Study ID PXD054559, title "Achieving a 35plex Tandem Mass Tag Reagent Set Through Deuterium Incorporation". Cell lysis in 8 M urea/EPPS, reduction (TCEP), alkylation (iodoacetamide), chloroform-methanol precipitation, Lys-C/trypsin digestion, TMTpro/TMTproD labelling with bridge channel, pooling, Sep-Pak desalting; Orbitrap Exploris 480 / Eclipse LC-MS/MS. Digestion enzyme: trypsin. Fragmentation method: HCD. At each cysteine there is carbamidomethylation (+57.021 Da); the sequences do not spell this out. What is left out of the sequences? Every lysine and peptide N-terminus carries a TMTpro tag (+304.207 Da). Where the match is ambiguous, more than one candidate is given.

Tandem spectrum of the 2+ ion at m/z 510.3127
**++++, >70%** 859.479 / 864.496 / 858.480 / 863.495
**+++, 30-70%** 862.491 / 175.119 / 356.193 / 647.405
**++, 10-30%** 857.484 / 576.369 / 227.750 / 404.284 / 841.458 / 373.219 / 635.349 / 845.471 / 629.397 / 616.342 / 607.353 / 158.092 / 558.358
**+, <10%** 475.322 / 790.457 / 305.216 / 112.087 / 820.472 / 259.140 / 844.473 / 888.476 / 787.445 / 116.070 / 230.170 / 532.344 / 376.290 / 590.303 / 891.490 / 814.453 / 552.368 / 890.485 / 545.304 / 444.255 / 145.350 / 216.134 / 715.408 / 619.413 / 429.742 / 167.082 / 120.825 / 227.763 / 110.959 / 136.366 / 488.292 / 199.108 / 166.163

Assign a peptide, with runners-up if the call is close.
VATAPTR
ID confidence: 98%
Could also be: none

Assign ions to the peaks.
112.087: immonium R-NH3, 158.092: y(1)-NH3+, 175.119: y(1)+, 259.140: y(2)-NH3+, 305.216: tag ion, 356.193: y(3)-NH3+, 373.219: y(3)+, 376.290: a(1)+, 404.284: b(1)+, 444.255: y(4)+, 475.322: b(2)+, 545.304: y(5)+, 558.358: b(3)-H2O+, 576.369: b(3)+, 616.342: y(6)+, 619.413: a(4)+, 629.397: b(4)-H2O+, 647.405: b(4)+

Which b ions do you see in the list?
b1, b2, b3 and b4.